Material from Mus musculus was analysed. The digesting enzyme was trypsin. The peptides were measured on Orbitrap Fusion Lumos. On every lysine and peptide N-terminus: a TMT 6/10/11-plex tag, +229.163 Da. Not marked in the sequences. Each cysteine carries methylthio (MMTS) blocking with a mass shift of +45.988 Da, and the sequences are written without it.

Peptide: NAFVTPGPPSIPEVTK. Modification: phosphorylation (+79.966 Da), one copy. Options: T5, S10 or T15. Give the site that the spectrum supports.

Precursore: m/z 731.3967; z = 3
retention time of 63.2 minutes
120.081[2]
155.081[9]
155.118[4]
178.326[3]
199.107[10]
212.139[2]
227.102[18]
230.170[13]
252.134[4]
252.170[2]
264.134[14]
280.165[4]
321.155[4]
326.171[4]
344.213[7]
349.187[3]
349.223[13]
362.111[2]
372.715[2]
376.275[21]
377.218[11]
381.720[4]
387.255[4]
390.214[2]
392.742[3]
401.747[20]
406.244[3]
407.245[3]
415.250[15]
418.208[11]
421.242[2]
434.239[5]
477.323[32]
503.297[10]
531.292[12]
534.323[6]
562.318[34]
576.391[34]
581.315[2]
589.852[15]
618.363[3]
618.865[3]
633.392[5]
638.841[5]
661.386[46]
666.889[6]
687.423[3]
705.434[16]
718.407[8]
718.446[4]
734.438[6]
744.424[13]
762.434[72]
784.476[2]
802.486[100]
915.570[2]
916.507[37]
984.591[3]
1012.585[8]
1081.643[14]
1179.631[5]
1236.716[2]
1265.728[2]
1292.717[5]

The assignment to S10 agrees with y9 2+ at 638.841, b5 at 762.434 and b7 at 916.507, while the assignment to T5 does not. Judged by y2 at 477.323, y3 at 576.391 and y5 at 802.486, the fit is to S10 and not to T15. The peptide is NAFVTPGPPS(+79.97)IPEVTK, with the modification on S10.

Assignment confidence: 99%
Peak annotations: 120.08 [imm(F)], 155.08 [int. PG], 199.11 [int. TP], 227.10 [int. PE], 230.17 [intact tag], 252.13 [int. PGP], 326.17 [int. PEV], 344.21 [b1], 349.19 [int. PGPP], 362.11 [int. PPS(+79.97)], 376.28 [y1], 387.26 [a2], 392.74 [y5-H2O 2+], 401.75 [y5 2+], 415.25 [b2], 477.32 [y2], 534.32 [a3], 562.32 [b3], 576.39 [y3], 589.85 [y9-H3PO4 2+], 618.36 [y10-H3PO4 2+], 618.87 [y10-H3PO4 2+ M+1], 633.39 [a4], 638.84 [y9 2+], 661.39 [b4], 666.89 [y11-H3PO4 2+], 687.42 [y4-H2O], 705.43 [y4], 734.44 [a5], 744.42 [b5-H2O], 762.43 [b5], 784.48 [y5-H2O], 802.49 [y5], 915.57 [y6], 916.51 [b7], 984.59 [y7-H3PO4], 1081.64 [y8-H3PO4], 1179.63 [y8], 1292.72 [b11-H3PO4]